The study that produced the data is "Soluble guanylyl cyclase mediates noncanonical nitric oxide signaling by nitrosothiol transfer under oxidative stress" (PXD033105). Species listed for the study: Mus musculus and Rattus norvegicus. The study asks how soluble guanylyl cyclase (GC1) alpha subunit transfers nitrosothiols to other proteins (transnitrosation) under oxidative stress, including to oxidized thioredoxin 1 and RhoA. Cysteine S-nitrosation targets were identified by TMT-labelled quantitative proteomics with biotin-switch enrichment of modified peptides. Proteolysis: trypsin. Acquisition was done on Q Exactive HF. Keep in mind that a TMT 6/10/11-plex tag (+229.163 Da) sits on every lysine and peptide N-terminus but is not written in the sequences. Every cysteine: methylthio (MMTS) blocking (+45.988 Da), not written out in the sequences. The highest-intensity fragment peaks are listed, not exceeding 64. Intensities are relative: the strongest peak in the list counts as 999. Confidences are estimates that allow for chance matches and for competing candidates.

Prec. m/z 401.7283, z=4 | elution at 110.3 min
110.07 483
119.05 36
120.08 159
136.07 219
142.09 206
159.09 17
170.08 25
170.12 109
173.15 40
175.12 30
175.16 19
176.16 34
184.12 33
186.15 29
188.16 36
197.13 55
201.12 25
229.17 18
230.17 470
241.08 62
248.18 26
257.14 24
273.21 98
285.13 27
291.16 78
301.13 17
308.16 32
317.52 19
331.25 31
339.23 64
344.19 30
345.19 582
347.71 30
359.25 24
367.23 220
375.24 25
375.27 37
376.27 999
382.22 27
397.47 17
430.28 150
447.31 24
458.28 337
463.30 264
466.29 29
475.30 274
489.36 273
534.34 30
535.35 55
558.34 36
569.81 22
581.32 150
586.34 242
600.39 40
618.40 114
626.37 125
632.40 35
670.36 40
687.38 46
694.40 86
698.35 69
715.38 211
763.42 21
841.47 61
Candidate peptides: {"HVDLFHYSK": "high, 99%"}
Monoisotopic mass: 1602.8924 Da
Mass error: -5.2 ppm
Cleavages seen: 8 of 8
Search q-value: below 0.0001
Organism: Rattus norvegicus
Explained peaks: imm H (110.07); imm F (120.08); imm Y (136.07); b1++ (184.12); intact tag (230.17); internal-FH-CO (257.14); internal-FH (285.13); b3++ (291.16); internal-HY (301.13); a1 (339.23); b4++ (347.71); y1-NH3 (359.25); b1 (367.23); y1 (376.27); y4++ (382.22); precursor-NH3++++ (397.47); y2 (463.30); b2 (466.29); y7++ (569.81); b3 (581.32); y3 (626.37); b4 (694.40); y4 (763.42); b5 (841.47)